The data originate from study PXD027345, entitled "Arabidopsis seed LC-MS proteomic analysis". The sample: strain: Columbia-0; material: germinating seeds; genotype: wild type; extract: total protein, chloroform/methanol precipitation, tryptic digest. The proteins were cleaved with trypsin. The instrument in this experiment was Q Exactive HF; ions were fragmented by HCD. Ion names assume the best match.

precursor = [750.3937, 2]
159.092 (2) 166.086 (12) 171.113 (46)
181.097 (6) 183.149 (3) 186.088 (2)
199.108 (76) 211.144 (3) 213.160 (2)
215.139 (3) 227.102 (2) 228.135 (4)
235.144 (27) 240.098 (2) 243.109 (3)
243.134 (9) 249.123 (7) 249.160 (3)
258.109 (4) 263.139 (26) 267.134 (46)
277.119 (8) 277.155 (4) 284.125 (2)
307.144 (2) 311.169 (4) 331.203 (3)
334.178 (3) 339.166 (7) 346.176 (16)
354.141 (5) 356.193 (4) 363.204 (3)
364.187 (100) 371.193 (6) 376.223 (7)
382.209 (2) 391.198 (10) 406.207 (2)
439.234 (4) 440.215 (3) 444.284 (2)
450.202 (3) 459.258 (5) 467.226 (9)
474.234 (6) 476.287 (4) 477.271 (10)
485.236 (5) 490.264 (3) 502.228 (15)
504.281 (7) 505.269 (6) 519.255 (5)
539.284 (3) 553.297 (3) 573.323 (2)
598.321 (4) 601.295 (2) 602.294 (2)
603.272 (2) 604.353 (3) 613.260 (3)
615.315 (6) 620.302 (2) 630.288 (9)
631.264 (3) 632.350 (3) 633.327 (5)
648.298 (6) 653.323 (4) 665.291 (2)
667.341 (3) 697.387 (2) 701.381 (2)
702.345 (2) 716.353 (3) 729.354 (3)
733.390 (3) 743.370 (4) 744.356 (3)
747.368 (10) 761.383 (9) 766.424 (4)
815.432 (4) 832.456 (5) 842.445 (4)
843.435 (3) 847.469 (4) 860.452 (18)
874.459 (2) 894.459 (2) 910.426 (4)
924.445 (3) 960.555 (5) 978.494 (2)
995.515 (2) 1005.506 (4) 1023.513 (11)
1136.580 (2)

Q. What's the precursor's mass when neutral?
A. 1498.773 Da, the result of (m/z minus 1.00728) times 2.

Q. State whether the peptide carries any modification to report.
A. No modifications to list.

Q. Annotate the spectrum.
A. y1 166.086, internal GL 171.113, internal PT-H2O 181.097, internal LP-CO 183.149, internal QG 186.088, internal PT 199.108, internal LP 211.144, internal VI 213.160, internal IE-CO 215.139, internal GGL 228.135, a2 235.144, internal EQ-H2O 240.098, internal QGG 243.109, internal IE 243.134, y2-H2O 249.123, internal LY-CO 249.160, internal EQ 258.109, b2 263.139, y2 267.134, internal LY 277.155, internal GLY 334.178, y3-H2O 346.176, internal QGGL 356.193, y3 364.187, internal IEQ 371.193, b3 376.223, internal GGLY 391.198, y4-H2O 459.258, y4 477.271, b4 505.269, b5-H2O 615.315, b5 633.327, b7-H2O 729.354, b7 747.368, a8 832.456, b8-H2O 842.445, b8 860.452, y9-NH3 978.494, y9 995.515, b9-H2O 1005.506, b9 1023.513

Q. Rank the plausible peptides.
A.
1. YVIEQGGLYLPTF (0.99)